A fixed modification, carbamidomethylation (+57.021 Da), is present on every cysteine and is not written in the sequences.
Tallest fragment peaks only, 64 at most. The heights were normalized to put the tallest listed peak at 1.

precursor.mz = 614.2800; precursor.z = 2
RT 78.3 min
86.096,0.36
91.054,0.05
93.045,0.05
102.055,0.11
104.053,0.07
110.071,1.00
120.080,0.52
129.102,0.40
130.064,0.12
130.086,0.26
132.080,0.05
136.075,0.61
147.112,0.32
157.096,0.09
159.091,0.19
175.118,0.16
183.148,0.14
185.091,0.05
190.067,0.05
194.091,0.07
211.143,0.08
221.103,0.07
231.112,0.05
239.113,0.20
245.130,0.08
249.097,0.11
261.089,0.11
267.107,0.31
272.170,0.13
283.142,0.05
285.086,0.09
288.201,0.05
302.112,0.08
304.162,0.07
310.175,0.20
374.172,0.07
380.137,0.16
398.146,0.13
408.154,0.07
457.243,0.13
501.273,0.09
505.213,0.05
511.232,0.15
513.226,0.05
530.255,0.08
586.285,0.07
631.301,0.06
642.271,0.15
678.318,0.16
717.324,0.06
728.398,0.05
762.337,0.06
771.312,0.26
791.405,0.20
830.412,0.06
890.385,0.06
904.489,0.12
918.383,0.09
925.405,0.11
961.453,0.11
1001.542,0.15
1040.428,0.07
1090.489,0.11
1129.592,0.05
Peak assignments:
- imm H, 110.07
- imm Y, 136.08
- imm F, 120.08
- y1-H2O+, 129.10
- imm L/I, 86.10
- y1+, 147.11
- b2+, 267.11
- y1-NH3+, 130.09
- b6+, 771.31
- a2+, 239.11
- y2+, 310.18
- b3-H2O+, 380.14
- b4+, 511.23
- b5+, 642.27
- y3+, 457.24
- b3+, 398.15
- b2-H2O+, 249.10
- internal EM, 261.09
- imm E, 102.06
- y8+, 1090.49
- y7+, 961.45
- b7+, 918.38
- internal ML, 245.13
- imm M, 104.05
- internal EML, 374.17
- y4+, 586.29
- internal MEF, 408.15
- y5+, 717.32
- y6+, 830.41
- a7+, 890.39
- internal EMLM, 505.21
Potential peptides:
1. HEMLMEFYK | 99%
Modifications: none | Theoretical neutral mass: 1226.5464 Da | Error: -0.8 ppm | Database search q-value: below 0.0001 | Protein's organism: Mytilus edulis | Observed mass: 1226.545 Da
Further peaks fit a co-eluting peptide: VGAPLICTELR [z=2] - b2+ 157.10, y1+ 175.12, y2+ 288.20, y5+ 678.32, y6+ 791.41, y7+ 904.49, y8+ 1001.54, y10+ 1129.59

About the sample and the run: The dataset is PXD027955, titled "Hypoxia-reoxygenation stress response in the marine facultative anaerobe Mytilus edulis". Sample organism: Mytilus edulis. Experimental condition: material: digestive gland mitochondria; extract: phosphoprotein enrichment; treatment: hypoxia-reoxygenation (10 min anoxia, 15 min reoxygenation). Protein cleavage by trypsin. Measurements were performed with Q Exactive as the instrument.